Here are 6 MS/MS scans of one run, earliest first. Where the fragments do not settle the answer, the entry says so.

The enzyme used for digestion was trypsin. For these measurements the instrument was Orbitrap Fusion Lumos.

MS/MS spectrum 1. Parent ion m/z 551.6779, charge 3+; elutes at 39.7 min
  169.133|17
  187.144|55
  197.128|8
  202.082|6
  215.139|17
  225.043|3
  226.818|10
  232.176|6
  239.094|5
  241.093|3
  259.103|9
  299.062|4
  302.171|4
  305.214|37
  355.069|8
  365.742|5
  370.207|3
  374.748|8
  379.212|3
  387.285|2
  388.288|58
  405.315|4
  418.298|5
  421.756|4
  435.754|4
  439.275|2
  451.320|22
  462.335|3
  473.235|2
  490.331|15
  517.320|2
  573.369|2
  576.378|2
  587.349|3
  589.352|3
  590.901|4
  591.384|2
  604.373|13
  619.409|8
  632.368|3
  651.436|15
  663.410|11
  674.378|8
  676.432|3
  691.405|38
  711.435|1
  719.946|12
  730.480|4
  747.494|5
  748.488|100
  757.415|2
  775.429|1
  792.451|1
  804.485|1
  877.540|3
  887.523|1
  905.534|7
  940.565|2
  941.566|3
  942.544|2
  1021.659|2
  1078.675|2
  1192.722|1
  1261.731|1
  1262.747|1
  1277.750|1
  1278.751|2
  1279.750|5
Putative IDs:
- TLSNGK[TMTpro]PVTK[TMTpro]: 99%
Annotated peaks: y1 at 451.32, y3 at 651.44, y4 at 748.49, y4^2 at 374.75, y5^2 at 590.90, y6^2 at 619.41, y7^2 at 676.43, y8^2 at 719.95, b2 at 215.14, b3 at 302.17, b5 at 473.24, b6 at 905.53, y4-H2O at 730.48, y4-H2O^2 at 365.74, y8-NH3^2 at 711.44, b2-H2O at 197.13, b6-H2O at 887.52, a2 at 187.14, a6 at 877.54, int. SN at 202.08, int. SNG-H2O at 241.09, int. SNG at 259.10, int. GK[TMTpro]-CO at 462.34, int. GK[TMTpro] at 490.33, int. NGK[TMTpro] at 604.37, int. SNGK[TMTpro] at 691.41, intact tag at 305.21

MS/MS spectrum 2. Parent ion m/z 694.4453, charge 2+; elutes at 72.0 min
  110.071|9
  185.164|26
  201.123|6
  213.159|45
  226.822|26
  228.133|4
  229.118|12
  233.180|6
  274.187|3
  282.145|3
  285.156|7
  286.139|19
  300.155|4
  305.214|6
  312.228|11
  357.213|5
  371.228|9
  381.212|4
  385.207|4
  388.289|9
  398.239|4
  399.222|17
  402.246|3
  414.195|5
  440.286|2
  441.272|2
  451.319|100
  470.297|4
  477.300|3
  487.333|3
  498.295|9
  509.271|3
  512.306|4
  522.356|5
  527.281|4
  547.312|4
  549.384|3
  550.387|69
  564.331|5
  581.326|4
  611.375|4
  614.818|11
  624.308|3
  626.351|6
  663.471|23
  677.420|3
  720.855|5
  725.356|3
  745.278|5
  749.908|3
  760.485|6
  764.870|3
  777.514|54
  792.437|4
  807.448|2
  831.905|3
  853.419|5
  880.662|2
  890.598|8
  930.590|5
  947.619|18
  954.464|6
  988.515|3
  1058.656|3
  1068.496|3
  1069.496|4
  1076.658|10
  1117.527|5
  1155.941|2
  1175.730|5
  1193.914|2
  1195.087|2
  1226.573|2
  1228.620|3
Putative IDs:
- VIVEGINLVK[TMTpro]: 99%
Annotated peaks: y1 at 451.32, y2 at 550.39, y3 at 663.47, y4 at 777.51, y5 at 890.60, y6 at 947.62, y7 at 1076.66, y8 at 1175.73, b2 at 213.16, b3 at 312.23, b4 at 441.27, b5 at 498.30, b6 at 611.38, y4-NH3 at 760.49, y6-NH3 at 930.59, y7-H2O at 1058.66, a2 at 185.16, a5 at 470.30, int. VE-CO at 201.12, int. IN at 228.13, int. VE at 229.12, int. EGI-H2O at 282.15, int. GIN at 285.16, int. VEG at 286.14, int. EGI at 300.16, int. GINL at 398.24, int. IVEG at 399.22, int. EGIN at 414.20, int. INLV at 440.29, intact tag at 305.21

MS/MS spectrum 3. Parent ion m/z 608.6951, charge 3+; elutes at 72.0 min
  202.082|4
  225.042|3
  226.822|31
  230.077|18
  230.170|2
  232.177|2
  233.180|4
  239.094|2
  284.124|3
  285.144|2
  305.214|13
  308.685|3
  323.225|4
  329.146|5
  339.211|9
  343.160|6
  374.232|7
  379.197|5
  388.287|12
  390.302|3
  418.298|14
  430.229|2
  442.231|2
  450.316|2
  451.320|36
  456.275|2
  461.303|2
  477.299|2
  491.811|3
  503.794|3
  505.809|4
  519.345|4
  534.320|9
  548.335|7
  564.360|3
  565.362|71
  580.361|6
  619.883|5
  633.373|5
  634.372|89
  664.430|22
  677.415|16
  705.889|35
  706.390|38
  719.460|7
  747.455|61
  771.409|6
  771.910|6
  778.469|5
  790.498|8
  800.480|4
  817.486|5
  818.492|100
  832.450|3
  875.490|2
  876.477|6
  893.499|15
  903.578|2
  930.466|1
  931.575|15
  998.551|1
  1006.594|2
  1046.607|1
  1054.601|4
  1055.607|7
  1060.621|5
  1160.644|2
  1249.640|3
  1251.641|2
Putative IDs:
- [TMTpro]-LTDLAIN[Deamidated]NVNK[TMTpro]: 50%
- [TMTpro]-LTDLALN[Deamidated]NVNK[TMTpro]: 50%
Mass alone cannot separate the I and L versions.
Annotated peaks, taking the likeliest candidate: y1 at 451.32, y2 at 565.36, y3 at 664.43, y4 at 778.47, y5 at 893.50, y6^2 at 503.79, b1 at 418.30, b2 at 519.35, b3 at 634.37, b4 at 747.46, b5 at 818.49, b6 at 931.58, b7 at 1046.61, b8 at 1160.64, y2-NH3 at 548.34, y5-NH3 at 876.48, b5-H2O at 800.48, a1 at 390.30, a4 at 719.46, a5 at 790.50, a6 at 903.58, int. N[Deamidated]N-CO at 202.08, int. N[Deamidated]N at 230.08, int. N[Deamidated]NV at 329.15, int. IN[Deamidated]N at 343.16, int. IN[Deamidated]NV at 442.23, intact tag at 305.21

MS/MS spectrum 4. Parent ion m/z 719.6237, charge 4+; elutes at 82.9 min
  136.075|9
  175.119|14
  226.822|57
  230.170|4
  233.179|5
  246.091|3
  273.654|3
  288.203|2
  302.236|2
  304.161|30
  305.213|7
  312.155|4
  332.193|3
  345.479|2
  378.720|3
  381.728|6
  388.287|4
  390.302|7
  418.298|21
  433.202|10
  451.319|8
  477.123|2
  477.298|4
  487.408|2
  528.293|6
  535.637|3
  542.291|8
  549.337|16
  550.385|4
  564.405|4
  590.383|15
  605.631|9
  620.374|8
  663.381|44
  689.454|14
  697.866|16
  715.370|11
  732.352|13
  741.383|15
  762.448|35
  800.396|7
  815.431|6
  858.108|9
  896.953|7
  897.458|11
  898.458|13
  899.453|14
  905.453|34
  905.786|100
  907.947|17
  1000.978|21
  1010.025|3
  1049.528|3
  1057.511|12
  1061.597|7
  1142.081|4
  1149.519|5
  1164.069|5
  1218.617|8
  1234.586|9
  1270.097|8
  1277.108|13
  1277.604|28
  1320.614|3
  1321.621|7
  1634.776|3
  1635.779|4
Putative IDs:
- [TMTpro]-IMNVLGEPVDMK[TMTpro]GEIGEEER with a sodium ion in place of a proton (+21.982 Da); the site is not settled: 90%
Annotated peaks: y1 at 175.12, y2 at 304.16, y3 at 433.20, y6 at 732.35, y10^2 at 741.38, y13^2 at 907.95, y13^3 at 605.63, y15^2 at 1000.98, y16^2 at 1057.51, y18^2 at 1164.07, b1 at 418.30, b2 at 549.34, b3 at 663.38, b4 at 762.45, b7 at 1061.60, a1 at 390.30, precursor-NH3^4 at 715.37, intact tag at 305.21

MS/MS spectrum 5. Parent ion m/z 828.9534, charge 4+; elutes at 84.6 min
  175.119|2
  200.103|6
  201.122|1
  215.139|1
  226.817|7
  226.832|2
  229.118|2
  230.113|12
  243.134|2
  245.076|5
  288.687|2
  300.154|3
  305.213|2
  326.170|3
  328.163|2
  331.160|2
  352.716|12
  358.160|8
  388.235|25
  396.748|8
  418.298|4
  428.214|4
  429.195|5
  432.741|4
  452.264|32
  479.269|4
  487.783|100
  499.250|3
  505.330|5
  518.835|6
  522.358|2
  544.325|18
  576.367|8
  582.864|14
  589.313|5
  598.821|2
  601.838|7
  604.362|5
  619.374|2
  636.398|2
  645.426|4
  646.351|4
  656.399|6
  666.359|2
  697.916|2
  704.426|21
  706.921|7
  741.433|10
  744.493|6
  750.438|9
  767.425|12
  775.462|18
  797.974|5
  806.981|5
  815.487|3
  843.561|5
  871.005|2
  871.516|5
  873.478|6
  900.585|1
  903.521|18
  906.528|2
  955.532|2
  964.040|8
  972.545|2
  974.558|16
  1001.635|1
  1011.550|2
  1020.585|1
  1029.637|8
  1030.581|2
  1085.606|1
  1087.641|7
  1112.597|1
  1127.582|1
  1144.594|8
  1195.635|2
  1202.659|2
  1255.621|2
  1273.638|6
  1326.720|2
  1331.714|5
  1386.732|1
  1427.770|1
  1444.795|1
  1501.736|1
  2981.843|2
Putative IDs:
- [TMTpro]-DK[TMTpro]LAQFTSLQADLEN[Deamidated]GVNLEQTIR: 95%
Annotated peaks: y1 at 175.12, y5 at 646.35, y7 at 873.48, y8 at 972.55, y10 at 1144.59, y11 at 1273.64, y12 at 1386.73, y13 at 1501.74, b4^2 at 518.84, b5^2 at 582.86, b6^2 at 656.40, b7^2 at 706.92, b8^2 at 750.44, b9^2 at 806.98, b10^2 at 871.01, b11^2 at 906.53, b12^2 at 964.04, b13^2 at 1020.59, y9-H2O at 1011.55, y11-H2O at 1255.62, b7-H2O^2 at 697.92, b9-H2O^2 at 797.97, int. ADL at 300.15, int. DLE at 358.16, int. LQAD at 428.21, int. ADLE at 429.20, intact tag at 305.21

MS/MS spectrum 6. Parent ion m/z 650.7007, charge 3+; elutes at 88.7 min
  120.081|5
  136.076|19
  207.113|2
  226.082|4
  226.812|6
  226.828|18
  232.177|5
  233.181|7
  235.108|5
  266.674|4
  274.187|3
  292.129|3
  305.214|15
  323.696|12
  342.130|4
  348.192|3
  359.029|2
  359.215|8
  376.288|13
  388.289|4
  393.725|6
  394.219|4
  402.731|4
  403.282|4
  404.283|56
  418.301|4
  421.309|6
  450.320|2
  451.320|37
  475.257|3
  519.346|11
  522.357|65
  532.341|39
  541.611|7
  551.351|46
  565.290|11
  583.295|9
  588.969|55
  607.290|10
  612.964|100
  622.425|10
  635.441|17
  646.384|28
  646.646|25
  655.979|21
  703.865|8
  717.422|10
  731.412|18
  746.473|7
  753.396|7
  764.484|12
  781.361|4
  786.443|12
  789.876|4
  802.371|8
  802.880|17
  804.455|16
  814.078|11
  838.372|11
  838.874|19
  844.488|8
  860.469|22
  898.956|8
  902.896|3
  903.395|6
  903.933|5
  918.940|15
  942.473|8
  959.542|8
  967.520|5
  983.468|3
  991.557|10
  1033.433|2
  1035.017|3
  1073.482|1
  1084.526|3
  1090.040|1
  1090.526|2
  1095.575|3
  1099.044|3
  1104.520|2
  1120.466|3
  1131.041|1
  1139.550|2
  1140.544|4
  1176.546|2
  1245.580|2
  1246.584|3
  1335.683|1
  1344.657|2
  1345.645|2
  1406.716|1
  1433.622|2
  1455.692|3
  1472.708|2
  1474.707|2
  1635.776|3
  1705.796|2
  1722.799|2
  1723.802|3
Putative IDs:
- [TMTpro]-LTPN[Deamidated]EVFLSIQEVR: 50%
Annotated peaks: y2 at 274.19, y7 at 844.49, y8 at 991.56, b1 at 418.30, b2 at 519.35, b5 at 860.47, b6 at 959.54, F immonium at 120.08, intact tag at 305.21